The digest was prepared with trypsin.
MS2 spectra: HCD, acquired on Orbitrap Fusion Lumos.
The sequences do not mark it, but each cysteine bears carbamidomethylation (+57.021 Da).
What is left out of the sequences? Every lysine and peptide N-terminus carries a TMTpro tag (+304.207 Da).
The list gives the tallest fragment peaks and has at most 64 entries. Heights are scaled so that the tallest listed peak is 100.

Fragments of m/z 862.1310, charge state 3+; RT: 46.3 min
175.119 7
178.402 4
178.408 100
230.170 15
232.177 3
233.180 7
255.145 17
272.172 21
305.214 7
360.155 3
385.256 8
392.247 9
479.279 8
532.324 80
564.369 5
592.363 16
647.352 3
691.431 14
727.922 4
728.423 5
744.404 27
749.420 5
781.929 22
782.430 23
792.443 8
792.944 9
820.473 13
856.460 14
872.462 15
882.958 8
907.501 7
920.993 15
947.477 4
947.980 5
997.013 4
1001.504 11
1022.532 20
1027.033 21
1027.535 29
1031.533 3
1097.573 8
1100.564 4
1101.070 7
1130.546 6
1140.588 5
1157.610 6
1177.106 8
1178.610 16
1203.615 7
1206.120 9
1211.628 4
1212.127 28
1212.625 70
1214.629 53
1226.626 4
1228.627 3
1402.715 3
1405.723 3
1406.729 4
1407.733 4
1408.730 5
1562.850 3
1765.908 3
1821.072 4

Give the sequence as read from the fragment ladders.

The uncharged mass of the precursor at m/z 862.1310 (3+) is 2583.371 Da.

The y series is read from the C-terminus and starts from water plus a proton (19.018):
y1 175.119: +156.101 = R
y2 272.172: +97.053 = P
y3 385.256: +113.084 = L/I
y4 532.324: +147.068 = F
y5 647.352: +115.028 = D
y6 744.404: +97.052 = P
y7 872.462: +128.058 = Q
y8 1001.504: +129.042 = E
y9 1130.546: +129.042 = E
y10 1562.850: +432.304 = K(+304.21)
Spacing between the final y ion and MH+: 1021.53 = a gap, not read here

Stepping through the b ions from the N-terminus, beginning from a proton (1.007):
b1 392.247: +391.240 = S with the terminal +304.21
b2 479.279: +87.032 = S
b3 592.363: +113.084 = L/I
b4 691.431: +99.068 = V
b5 820.473: +129.042 = E
b6 907.501: +87.028 = S
b7 1022.532: +115.031 = D

The matched sequence, SSLVESDKEEQPDFLPR, has a theoretical mass of 2583.368 Da. Caveat: nothing in these steps tells L from I.

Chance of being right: 99%
Interpreted peaks:
| m/z | ion |
|---|---|
| 175.119 | y1 +R |
| 272.172 | y2 +P |
| 385.256 | y3 +L |
| 532.324 | y4 +F |
| 647.352 | y5 +D |
| 744.404 | y6 +P |
| 872.462 | y7 +Q |
| 1001.504 | y8 +E |
| 1130.546 | y9 +E |
| 1562.850 | y10 +K |
| 781.929 | y10 2+ |
| 882.958 | y12 2+ +SD |
| 947.477 | y13 2+ +E |
| 997.013 | y14 2+ +V |
| 392.247 | b1 +S |
| 479.279 | b2 +S |
| 592.363 | b3 +L |
| 691.431 | b4 +V |
| 820.473 | b5 +E |
| 907.501 | b6 +S |
| 1022.532 | b7 +D |
| 727.922 | b8 2+ +K |
| 792.443 | b9 2+ +E |
| 920.993 | b11 2+ +EQ |
| 1027.033 | b13 2+ +PD |
| 1100.564 | b14 2+ +F |
| 255.145 | y2-NH3 |
| 564.369 | a3 |
| 856.460 | prec-NH3 3+ |
| 360.155 | internal PDF |
| 305.214 | cleaved tag |
| 728.423 | b8 2+ 13C |
| 782.430 | y10 2+ 13C |
| 792.944 | b9 2+ 13C |
| 947.980 | y13 2+ 13C |
| 1027.535 | b13 2+ 13C |
| 1101.070 | b14 2+ 13C |